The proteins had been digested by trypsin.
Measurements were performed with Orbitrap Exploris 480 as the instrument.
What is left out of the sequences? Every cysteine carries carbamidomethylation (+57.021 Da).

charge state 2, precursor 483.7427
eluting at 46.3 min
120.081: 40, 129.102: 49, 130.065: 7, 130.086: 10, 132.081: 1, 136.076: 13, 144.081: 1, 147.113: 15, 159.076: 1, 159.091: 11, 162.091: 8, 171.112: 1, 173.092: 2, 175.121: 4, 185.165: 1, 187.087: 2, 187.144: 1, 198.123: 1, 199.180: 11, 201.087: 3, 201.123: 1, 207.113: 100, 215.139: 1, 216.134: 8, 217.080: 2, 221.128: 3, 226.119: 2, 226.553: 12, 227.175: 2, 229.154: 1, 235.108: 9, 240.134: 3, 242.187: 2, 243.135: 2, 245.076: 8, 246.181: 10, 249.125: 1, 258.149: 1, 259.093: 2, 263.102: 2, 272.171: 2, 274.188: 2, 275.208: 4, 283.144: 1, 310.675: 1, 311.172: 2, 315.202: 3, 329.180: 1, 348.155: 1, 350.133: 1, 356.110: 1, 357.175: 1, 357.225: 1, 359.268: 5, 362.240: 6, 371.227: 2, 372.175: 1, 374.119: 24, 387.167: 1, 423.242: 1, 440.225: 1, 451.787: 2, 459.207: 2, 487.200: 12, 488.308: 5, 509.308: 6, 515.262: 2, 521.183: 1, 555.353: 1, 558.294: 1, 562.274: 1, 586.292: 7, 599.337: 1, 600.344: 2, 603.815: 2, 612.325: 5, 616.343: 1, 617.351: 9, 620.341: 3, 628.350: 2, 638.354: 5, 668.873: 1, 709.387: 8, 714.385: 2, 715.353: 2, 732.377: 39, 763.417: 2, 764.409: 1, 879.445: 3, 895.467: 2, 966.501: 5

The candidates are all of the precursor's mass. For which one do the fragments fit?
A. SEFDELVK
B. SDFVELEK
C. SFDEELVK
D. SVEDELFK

C.

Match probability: 99%
Annotation: imm F (120.081), y1-H2O+ (129.102), y1-NH3+ (130.086), y1+ (147.113), a2+ (207.113), internal-EL-CO (215.139), internal-DE-CO (217.080), y2-NH3+ (229.154), b2+ (235.108), internal-EL (243.135), internal-DE (245.076), y2+ (246.181), internal-EE (259.093), internal-FD (263.102), b3+ (350.133), internal-DEE-H2O (356.110), y3+ (359.268), internal-EEL (372.175), internal-DEE (374.119), y7++ (440.225), internal-DEEL (487.200), y4+ (488.308), y5-H2O+ (599.337), y5+ (617.351), y6-NH3+ (715.353), y6+ (732.377), y7+ (879.445)
Likely also present: IIKEAWAEFSKK, charge 3, m/z 483.94; its peaks: b2+ (227.175), y2+ (275.208), y3+ (362.240), y4+ (509.308), b5+ (555.353), y5+ (638.354), y6+ (709.387), y7+ (895.467), y8+ (966.501)